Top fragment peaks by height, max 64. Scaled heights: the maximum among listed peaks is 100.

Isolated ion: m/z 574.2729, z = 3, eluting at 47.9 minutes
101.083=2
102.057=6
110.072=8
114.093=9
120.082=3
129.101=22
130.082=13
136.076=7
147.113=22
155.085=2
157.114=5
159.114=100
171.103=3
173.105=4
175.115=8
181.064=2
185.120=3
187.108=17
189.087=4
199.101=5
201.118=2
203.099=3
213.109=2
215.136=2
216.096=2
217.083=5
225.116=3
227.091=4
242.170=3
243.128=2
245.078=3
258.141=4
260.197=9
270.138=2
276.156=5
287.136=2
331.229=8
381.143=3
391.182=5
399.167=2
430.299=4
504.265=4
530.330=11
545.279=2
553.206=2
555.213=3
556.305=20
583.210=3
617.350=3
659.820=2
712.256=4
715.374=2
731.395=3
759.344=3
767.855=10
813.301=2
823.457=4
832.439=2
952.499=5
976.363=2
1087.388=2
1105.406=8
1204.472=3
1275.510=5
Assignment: SVSEDNHETYEVALK (0.99)
Modified residues: none
Elemental formula: C73H113N19O29
Intensity explained: 55%
Cleavages seen: 8 of 14
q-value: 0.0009
Annotated peaks: a2+ (159.114); y1-H2O+ (129.101); y1+ (147.113); b2+ (187.108); y13++ (767.855); y2+ (260.197); H immonium (110.072); Y immonium (136.076); E immonium (102.057); int SE (217.083); y8+ (952.499); y7+ (823.457); y4+ (430.299); int SE-CO (189.087); y13-NH3++ (759.344); int ED (245.078); y9++ (545.279); y11++ (659.820)

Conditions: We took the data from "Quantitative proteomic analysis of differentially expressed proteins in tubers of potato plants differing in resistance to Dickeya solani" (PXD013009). The sample derives from Solanum tuberosum. Conditions of this sample: material: tuber tissue. Protein cleavage by trypsin. Spectra from Q Exactive.